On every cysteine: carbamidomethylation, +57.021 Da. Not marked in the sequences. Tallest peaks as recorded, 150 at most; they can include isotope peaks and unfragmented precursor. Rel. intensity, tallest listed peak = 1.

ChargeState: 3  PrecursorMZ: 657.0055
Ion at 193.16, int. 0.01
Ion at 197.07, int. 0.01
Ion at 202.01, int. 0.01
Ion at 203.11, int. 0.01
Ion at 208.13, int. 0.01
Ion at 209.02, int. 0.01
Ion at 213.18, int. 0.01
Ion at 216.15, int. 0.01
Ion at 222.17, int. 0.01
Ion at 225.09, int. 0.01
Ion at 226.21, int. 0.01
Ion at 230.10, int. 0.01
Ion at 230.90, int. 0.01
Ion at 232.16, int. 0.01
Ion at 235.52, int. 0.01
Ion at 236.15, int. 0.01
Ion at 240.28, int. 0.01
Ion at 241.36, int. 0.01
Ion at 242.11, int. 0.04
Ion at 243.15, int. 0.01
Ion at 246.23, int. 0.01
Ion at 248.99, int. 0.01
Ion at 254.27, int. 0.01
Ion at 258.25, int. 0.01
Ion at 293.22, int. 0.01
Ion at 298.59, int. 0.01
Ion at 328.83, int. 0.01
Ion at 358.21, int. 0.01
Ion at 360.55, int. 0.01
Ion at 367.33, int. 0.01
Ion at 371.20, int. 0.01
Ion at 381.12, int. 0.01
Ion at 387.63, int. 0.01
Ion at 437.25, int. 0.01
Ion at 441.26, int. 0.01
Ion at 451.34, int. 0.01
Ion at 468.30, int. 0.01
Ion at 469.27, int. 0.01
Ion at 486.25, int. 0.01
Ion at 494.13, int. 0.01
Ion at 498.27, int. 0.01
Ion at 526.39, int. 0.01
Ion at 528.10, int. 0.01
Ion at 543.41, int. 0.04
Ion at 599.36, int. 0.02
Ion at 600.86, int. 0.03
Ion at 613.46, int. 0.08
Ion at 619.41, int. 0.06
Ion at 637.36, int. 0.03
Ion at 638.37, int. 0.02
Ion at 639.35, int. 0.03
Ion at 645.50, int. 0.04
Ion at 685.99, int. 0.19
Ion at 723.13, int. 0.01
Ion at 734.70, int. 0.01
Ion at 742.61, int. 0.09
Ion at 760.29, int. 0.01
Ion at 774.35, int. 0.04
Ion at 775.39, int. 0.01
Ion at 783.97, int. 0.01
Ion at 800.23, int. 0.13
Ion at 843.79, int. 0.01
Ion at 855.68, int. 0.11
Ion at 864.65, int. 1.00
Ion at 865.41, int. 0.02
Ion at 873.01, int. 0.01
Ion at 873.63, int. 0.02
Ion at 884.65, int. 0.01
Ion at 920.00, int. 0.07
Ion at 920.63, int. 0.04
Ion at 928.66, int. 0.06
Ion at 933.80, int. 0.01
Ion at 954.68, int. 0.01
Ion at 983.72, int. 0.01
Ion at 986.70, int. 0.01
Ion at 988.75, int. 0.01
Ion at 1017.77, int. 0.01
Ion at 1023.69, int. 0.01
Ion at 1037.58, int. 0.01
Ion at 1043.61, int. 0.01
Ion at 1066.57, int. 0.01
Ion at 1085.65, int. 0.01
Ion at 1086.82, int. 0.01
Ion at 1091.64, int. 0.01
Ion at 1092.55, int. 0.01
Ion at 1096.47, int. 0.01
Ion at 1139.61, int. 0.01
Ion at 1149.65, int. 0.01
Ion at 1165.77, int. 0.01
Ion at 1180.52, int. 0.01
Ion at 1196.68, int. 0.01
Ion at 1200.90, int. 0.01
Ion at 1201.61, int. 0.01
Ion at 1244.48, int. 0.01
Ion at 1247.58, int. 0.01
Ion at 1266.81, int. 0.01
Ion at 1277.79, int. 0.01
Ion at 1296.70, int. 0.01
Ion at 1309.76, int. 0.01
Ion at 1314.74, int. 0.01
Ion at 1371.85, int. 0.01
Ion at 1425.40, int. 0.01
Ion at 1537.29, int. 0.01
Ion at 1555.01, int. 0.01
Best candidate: IQEDIGLDVLVHGEFER - 99%
Calculated monoisotopic mass: 1967.9953 Da | Mass error: -0.3 ppm | Matched intensity: 77% | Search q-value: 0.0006 | Protein match: 5-methyltetrahydropteroyltriglutamate--homocysteine methyltransferase (metE, A6QE38) | Taxon: Staphylococcus aureus | Order not fixed by the main ion series: G6-L7, V9-V11, G13-R17
Annotated peaks:
y5: 637.36
y6: 774.35
y9^2+: 543.41
y10^2+: 600.86
y12^2+: 685.99
y13^2+: 742.61
y14^2+: 800.23
y15^2+: 864.65
y16^2+: 928.66
b2: 242.11
y15-18^2+: 855.68
y16-18^3+: 613.46
b6-17: 639.35
y6 isotope: 775.39

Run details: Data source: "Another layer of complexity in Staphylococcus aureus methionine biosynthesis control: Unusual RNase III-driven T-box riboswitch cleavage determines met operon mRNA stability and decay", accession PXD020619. Derived from Staphylococcus aureus subsp. aureus str. Newman. Sample details: strain: Newman; material: cells; medium: chemically defined medium without methionine; treatment: methionine addition after methionine deprivation; dose: 10 mM methionine. Protease for the digest: trypsin. Fragment m/z values are accurate only to about 0.5.